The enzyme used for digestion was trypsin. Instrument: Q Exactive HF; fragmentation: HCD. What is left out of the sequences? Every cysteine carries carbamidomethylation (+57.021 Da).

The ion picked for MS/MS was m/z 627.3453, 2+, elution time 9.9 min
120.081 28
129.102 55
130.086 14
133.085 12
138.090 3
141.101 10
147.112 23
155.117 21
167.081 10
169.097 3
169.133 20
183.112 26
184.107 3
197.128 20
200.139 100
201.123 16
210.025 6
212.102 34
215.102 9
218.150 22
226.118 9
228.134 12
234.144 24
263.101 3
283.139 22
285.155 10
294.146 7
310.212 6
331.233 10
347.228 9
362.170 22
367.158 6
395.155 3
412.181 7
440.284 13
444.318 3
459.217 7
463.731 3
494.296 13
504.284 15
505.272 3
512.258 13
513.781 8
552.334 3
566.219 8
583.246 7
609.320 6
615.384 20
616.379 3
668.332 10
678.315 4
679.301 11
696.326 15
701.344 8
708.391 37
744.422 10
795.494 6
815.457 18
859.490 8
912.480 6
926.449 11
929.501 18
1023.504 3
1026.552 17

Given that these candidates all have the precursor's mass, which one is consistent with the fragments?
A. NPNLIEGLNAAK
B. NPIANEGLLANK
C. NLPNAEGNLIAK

Candidate C: NLPNAEGNLIAK.

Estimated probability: 0.99
Peak labels: 147.112 y(1); 218.150 y(2); 331.233 y(3); 444.318 y(4); 615.384 y(6); 744.422 y(7); 815.457 y(8); 929.501 y(9); 1026.552 y(10); 513.781 y(10) 2+; 228.134 b(2); 696.326 b(7); 129.102 y(1)-H2O; 130.086 y(1)-NH3; 201.123 y(2)-NH3; 912.480 y(9)-NH3; 505.272 y(10)-NH3 2+; 678.315 b(7)-H2O; 679.301 b(7)-NH3; 200.139 a(2); 668.332 a(7); 283.139 internal PNA; 285.155 internal GNL; 412.181 internal PNAE; 583.246 internal PNAEGN